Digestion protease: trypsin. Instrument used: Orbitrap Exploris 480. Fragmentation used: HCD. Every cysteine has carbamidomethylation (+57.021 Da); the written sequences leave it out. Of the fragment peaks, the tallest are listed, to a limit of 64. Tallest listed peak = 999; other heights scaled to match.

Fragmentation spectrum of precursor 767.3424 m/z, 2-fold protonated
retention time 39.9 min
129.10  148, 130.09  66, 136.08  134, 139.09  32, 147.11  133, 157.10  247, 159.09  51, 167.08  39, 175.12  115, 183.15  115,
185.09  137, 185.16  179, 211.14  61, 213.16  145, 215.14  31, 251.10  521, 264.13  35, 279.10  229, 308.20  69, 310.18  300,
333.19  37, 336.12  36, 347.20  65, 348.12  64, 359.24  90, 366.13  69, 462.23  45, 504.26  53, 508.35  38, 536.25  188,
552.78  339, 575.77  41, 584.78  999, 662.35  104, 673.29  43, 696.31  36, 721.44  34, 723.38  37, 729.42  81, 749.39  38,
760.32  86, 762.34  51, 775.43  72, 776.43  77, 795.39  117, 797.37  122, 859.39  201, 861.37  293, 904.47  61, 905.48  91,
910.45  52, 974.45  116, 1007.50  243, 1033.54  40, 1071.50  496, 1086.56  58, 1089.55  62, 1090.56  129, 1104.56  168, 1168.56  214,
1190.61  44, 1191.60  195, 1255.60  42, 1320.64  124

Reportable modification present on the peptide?
Affirmative: oxidation on M10.

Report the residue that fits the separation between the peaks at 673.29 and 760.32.
The gap amounts to 87.03; the matching residue is serine (S) at residue mass 87.03.

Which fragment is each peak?
147.11 y1 +K; 310.18 y2 +Y; 673.29 y5 +TM[Oxidation]D; 760.32 y6 +S; 861.37 y7 +T; 974.45 y8 +I; 1071.50 y9 +P; 536.25 y9(2+); 1168.56 y10 +P; 584.78 y10(2+); 1255.60 y11 +S; 279.10 b2 +DY; 366.13 b3 +S; 129.10 y1-H2O; 130.09 y1-NH3; 797.37 y7-CH4SO; 910.45 y8-CH4SO; 1007.50 y9-CH4SO; 504.26 y9-CH4SO(2+); 1104.56 y10-CH4SO; 552.78 y10-CH4SO(2+); 575.77 y10-H2O(2+); 348.12 b3-H2O; 251.10 a2; 157.10 internal SP-CO; 167.08 internal SP-H2O; 183.15 internal PI-CO; 185.09 internal SP; 211.14 internal PI; 215.14 internal IT; 308.20 internal PPI; 136.08 imm(Y)

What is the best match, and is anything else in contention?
{"DYSPPITSTM[Oxidation]DYK": "very strong"}
Probable second peptide in the scan: VLETGQEITVDATR, 2+, precursor 766.40. Ions: 175.12 y1; 213.16 b2; 347.20 y3; 462.23 y4; 662.35 y6; 775.43 y7; 904.47 y8; 1089.55 y10; 1190.61 y11